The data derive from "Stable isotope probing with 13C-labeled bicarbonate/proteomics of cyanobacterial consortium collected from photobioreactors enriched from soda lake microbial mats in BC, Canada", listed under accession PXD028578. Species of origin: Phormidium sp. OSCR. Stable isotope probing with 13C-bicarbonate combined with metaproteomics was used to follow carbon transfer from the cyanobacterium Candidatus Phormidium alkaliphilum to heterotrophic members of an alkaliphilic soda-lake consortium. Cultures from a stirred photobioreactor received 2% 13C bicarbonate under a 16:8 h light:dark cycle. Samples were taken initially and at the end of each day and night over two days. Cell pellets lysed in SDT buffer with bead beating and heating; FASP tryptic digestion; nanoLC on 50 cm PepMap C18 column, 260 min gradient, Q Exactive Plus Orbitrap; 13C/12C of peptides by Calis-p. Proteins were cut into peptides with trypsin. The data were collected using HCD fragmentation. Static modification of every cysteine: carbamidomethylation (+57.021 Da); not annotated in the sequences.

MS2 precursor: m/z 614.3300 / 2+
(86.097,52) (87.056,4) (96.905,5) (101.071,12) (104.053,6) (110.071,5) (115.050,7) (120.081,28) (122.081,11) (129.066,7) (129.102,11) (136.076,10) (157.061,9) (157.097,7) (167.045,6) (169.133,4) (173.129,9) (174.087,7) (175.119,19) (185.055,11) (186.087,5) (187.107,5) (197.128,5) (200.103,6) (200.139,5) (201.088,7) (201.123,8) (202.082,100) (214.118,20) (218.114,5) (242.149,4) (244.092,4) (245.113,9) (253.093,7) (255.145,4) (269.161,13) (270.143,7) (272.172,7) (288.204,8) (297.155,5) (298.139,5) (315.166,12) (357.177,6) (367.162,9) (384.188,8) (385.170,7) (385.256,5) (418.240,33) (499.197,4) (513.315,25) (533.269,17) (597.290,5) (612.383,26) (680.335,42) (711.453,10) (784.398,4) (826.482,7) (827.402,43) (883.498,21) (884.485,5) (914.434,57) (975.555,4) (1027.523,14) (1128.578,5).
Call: VGGMGDVVGALPR 99%
Formula: C52H90N16O16S
Matched intensity: 28%
Bond coverage: 11 of 12
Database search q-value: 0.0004
Measured neutral mass: 1226.645 Da
Assignments:
| m/z | ion |
|---|---|
| 86.097 | imm. L/I |
| 612.383 | y6 |
| 513.315 | y5 |
| 883.498 | y9 |
| 214.118 | b3 |
| 175.119 | y1 |
| 129.102 | a2 |
| 711.453 | y7 |
| 272.172 | y2 |
| 157.097 | b2 |
| 826.482 | y8 |
| 104.053 | imm. M |
| 385.256 | y3 |
| 1128.578 | y12 |
| 242.149 | internal-GAL |
| 255.145 | y2-NH3 |
| 499.197 | b6-H2O |